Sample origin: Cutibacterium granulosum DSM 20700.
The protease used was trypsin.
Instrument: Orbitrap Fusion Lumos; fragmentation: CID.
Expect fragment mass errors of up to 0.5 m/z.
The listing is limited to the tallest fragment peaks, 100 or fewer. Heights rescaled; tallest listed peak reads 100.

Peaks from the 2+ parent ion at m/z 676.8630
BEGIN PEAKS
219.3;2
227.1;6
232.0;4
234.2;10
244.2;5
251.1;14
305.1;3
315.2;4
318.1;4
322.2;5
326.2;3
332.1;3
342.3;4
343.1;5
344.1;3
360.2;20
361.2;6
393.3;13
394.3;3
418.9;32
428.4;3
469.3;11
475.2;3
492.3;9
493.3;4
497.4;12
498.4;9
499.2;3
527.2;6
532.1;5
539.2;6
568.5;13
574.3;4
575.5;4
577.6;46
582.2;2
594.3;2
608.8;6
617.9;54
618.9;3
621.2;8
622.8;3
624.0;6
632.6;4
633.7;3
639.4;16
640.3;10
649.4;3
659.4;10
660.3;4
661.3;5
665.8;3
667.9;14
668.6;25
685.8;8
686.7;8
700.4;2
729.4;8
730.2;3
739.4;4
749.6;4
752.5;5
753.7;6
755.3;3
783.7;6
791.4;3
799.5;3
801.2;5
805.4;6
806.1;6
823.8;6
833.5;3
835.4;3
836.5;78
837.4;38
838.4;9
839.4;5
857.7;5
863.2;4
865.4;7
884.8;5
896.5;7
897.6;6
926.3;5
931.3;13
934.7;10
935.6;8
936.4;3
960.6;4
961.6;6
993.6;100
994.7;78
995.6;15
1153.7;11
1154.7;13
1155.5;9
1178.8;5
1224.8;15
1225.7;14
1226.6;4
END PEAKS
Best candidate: KAC(+57.02)PGSLFVAFR
Match confidence: 99%
Next best: none
Mods: carbamidomethylation on C3
Calculated monoisotopic mass: 1351.7071 Da
Mass error: +3.2 ppm
Explained intensity: 38%
Cleavages seen: 9 of 11
Protein: UDP-N-acetylmuramoyl-tripeptide--D-alanyl-D-alanine ligase (H641_06528, U1EWT3)
Location: 1-12
Organism: Cutibacterium granulosum
Order not fixed by the main ion series: G5-S6, F11-R12
Assigned peaks: 322.2: y2 | 342.3: b3-H2O | 343.1: b3-NH3 | 360.2: b3 | 361.2: b3 M+1 | 393.3: y3 | 394.3: y3 M+1 | 492.3: y4 | 497.4: y9²⁺ or b5-NH3 | 568.5: y10-H2O²⁺ | 577.6: y10²⁺ | 639.4: y5 | 667.9: prec-H2O²⁺ | 752.5: y6 | 896.5: y8 | 960.6: b9 | 993.6: y9 | 994.7: y9 M+1 | 1153.7: y10 | 1224.8: y11 | 1225.7: y11 M+1